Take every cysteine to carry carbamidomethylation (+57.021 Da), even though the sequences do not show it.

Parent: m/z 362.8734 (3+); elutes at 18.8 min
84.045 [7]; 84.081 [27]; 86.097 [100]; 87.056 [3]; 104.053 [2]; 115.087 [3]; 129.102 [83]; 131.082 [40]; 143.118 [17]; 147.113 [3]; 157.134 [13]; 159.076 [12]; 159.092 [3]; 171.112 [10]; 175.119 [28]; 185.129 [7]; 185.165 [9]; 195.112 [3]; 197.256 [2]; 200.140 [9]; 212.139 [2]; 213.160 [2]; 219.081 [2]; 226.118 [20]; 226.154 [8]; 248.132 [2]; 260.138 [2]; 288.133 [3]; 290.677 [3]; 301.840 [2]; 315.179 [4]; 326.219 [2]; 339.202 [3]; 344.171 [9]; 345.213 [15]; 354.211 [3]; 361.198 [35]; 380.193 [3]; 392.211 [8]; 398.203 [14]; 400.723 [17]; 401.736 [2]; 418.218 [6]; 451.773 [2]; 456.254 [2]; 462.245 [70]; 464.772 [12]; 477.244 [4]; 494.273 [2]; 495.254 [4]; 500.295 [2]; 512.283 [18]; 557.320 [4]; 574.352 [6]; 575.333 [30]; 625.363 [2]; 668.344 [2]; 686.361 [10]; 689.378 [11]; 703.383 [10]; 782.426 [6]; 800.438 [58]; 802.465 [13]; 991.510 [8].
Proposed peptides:
  SAKPQLTWR 0.99
Molecular formula: C49H79N15O13 | Monoisotopic mass: 1085.5982 Da | Mass error: +0.2 ppm | Explained intensity: 69% | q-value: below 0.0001 | Protein match: TauD/TfdA-like domain-containing protein (SMACR_05898, A0A8S9A128) | Residues: 493-501 | Species: Sordaria macrospora | Residues whose order the peaks leave open: none
Explained peaks: 84.045 [imm(Q-17)]; 84.081 [imm(K-17)]; 86.097 [imm(L/I)]; 131.082 [a2]; 159.076 [b2]; 159.092 [imm(W)]; 175.119 [y1]; 200.140 [int. AK]; 226.118 [int. PQ]; 226.154 [int. KP]; 248.132 [b5-17(2+)]; 260.138 [int. TW-28]; 288.133 [int. TW]; 339.202 [int. PQL]; 344.171 [y2-17]; 354.211 [int. KPQ]; 361.198 [y2]; 392.211 [y6-17(2+)]; 400.723 [y6(2+)]; 456.254 [y7-17(2+)]; 462.245 [y3]; 464.772 [y7(2+)]; 494.273 [b5-18]; 495.254 [b5-17]; 500.295 [y8(2+)]; 512.283 [b5]; 557.320 [y4-18]; 575.333 [y4]; 625.363 [b6]; 686.361 [y5-17]; 703.383 [y5]; 782.426 [y6-18]; 800.438 [y6]

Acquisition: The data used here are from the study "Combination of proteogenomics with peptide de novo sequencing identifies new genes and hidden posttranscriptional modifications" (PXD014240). Organism of origin: Sordaria macrospora. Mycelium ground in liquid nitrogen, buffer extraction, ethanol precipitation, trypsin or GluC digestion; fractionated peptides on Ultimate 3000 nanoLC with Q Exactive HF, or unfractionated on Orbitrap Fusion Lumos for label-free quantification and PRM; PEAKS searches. Recorded for this sample: strain: R19027 (wild type); genotype: wild type; genome: PRJNA391581; material: mycelium; time: 7 days; medium: BMM liquid medium; method: trypsin digestion, pH 8. For digestion, trypsin was used.